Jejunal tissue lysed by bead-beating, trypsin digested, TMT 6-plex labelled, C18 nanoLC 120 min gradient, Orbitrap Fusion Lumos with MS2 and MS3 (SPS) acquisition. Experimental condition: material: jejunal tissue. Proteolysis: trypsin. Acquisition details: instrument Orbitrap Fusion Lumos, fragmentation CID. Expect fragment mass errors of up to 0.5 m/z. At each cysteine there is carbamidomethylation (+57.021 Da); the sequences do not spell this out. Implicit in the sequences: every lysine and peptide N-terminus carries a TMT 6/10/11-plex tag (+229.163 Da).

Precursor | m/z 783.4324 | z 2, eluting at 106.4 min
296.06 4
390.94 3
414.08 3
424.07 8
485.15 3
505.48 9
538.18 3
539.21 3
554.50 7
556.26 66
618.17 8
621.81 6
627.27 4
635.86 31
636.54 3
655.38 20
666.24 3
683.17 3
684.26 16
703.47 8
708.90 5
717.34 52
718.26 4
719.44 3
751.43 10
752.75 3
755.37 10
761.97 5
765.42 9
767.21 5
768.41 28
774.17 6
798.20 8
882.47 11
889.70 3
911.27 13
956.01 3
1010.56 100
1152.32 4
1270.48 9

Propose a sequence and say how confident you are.
AIAGIINQPYYN
How sure: confident

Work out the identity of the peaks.
* 296.06 = y2
* 414.08 = b2
* 485.15 = b3
* 538.18 = y4-H2O
* 556.26 = y4
* 627.27 = a5
* 655.38 = b5
* 666.24 = y5-H2O
* 684.26 = y5
* 751.43 = b6-NH3
* 768.41 = b6
* 798.20 = y6
* 882.47 = b7
* 911.27 = y7
* 1010.56 = b8
* 1270.48 = b10

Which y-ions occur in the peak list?
y2, y4, y5, y6 and y7.

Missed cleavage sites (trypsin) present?
It has none.

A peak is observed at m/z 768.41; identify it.
m/z 768.41 is b6: the first 6 residues (AIAGII), charge 1+.

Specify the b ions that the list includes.
b2, b3, b5, b6, b7, b8 and b10.